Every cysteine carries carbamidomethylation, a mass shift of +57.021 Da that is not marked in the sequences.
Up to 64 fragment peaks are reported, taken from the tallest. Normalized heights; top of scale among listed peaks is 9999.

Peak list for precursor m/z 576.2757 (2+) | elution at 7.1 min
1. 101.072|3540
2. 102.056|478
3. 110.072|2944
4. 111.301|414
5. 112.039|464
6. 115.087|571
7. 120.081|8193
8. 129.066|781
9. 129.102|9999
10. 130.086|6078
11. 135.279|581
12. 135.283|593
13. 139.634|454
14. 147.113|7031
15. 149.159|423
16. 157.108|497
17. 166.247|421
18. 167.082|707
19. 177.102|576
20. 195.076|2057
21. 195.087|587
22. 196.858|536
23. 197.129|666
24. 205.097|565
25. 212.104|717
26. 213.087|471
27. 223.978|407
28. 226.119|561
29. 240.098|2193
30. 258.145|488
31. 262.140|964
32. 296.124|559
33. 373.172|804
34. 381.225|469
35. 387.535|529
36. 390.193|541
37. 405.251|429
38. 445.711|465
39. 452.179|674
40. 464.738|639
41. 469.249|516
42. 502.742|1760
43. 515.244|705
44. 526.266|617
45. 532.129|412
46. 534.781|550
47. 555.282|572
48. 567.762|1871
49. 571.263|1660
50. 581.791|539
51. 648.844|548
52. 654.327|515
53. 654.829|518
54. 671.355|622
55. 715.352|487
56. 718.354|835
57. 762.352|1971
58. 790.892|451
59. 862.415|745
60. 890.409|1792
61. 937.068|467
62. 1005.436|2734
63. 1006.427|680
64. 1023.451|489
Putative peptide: FGTREGNQDK
Confidence: near certain
Modified residues: none; Elemental formula: C47H74N16O18; Matched intensity: 60%; Bond coverage: 5 of 9; Measured neutral mass: 1150.537 Da; Order taken from the database: T3-N7
Fragment matches: 147.11 [y1 +K] | 262.14 [y2 +D] | 502.74 [y9++] | 205.10 [b2 +FG] | 762.35 [b7] | 890.41 [b8 +Q] | 445.71 [b8++] | 1005.44 [b9 +D] | 129.10 [y1-H2O] | 130.09 [y1-NH3] | 373.17 [y3-NH3] | 177.10 [a2] | 862.42 [a8] | 567.76 [p-NH3++] | 101.07 [Q immonium] | 102.06 [E immonium] | 120.08 [F immonium]

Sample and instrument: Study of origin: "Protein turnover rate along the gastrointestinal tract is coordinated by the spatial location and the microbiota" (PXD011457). Species sampled: Mus musculus. Experimental condition: fraction: SAX fraction pH 11. Cleavage enzyme: trypsin. Ion dissociation was performed by HCD.